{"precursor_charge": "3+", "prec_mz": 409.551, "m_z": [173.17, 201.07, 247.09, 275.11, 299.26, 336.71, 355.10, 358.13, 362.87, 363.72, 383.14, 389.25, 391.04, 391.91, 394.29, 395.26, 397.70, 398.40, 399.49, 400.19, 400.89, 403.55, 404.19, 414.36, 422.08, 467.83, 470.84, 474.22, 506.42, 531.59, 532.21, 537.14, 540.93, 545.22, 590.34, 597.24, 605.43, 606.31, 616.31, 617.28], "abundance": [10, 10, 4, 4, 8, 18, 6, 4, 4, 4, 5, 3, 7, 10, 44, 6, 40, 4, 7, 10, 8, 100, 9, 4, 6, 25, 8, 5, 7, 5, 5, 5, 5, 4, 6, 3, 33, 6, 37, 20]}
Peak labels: 403.55 (parent-H2O+++); 400.19 (b4); 470.84 (y8++); 299.26 (y5++); 506.42 (y9++); 414.36 (y7++); 597.24 (y5); 389.25 (y3)
Best candidate: QSAITEAHIEK
Estimated confidence: confident, 99%
Modifications: none
Chemical formula: C52H87N15O19
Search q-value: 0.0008
Protein: Lipoxygenase (KP509_04G085300, A0A8T2V210)
Organism: Ceratopteris richardii
Observed mass: 1225.631 Da
Order not shown by the fragments: Q1-S2, T5-E6, A7-H8, I9-K11

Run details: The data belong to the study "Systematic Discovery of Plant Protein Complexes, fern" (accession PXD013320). Material from Ceratopteris richardii was analysed. Native protein complexes of fern (Ceratopteris richardii) frond extract were separated by size exclusion chromatography to profile co-fractionating proteins. Runs are consecutive fractions of a single separation, with no treatment comparison. The sample: run type: fraction series; material: frond extract; extract: native extract, size exclusion chromatography. enzyme=trypsin. The instrument was Orbitrap Fusion. Fragment m/z values are accurate only to about 0.5.